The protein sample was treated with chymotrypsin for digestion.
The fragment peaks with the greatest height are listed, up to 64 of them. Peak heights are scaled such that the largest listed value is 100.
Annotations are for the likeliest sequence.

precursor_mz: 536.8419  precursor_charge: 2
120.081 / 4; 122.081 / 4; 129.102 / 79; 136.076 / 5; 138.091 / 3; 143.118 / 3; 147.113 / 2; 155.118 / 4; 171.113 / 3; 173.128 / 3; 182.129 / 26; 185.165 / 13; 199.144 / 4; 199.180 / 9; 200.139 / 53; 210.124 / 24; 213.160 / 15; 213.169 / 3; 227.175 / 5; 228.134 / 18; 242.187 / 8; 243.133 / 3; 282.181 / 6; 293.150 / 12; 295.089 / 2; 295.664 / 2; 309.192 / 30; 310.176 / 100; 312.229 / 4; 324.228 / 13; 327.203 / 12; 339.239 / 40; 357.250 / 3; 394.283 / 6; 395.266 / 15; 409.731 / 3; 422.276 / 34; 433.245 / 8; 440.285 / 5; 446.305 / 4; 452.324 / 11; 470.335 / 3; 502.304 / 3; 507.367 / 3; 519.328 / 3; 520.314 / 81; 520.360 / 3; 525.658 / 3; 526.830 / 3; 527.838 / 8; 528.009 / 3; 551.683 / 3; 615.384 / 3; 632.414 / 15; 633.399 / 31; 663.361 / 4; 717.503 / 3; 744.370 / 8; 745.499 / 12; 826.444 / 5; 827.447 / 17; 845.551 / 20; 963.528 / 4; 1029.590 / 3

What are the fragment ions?
y2 +KY (310.18); y4 +PI (520.31); y5 +L (633.40); y7 +VI (845.55); b2 +QV (228.13); b3 +V (327.20); b4 +I (440.29); b8^2 (446.31); y2-NH3 (293.15); y4-H2O (502.30); b2-H2O (210.12); b3-H2O (309.19); b4-H2O (422.28); b6-H2O (632.41); b7-H2O (745.50); a2 (200.14); precursor-H2O^2 (527.84); VI-CO internal (185.17); VV internal (199.14); IL-CO internal (199.18); VI internal (213.16); IL internal (227.18); IK internal (242.19); VVI internal (312.23); ILP internal (324.23); PIK internal (339.24); LPIK internal (452.32); imm Y (136.08)

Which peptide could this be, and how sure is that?
QVVILPIKY [firm]

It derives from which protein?
WD_REPEATS_REGION domain-containing protein (CELE_T02H6.1, A9D0C6), residues 453 to 461.

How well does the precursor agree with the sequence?
Error 0.0 ppm vs. calculated m/z 536.8419.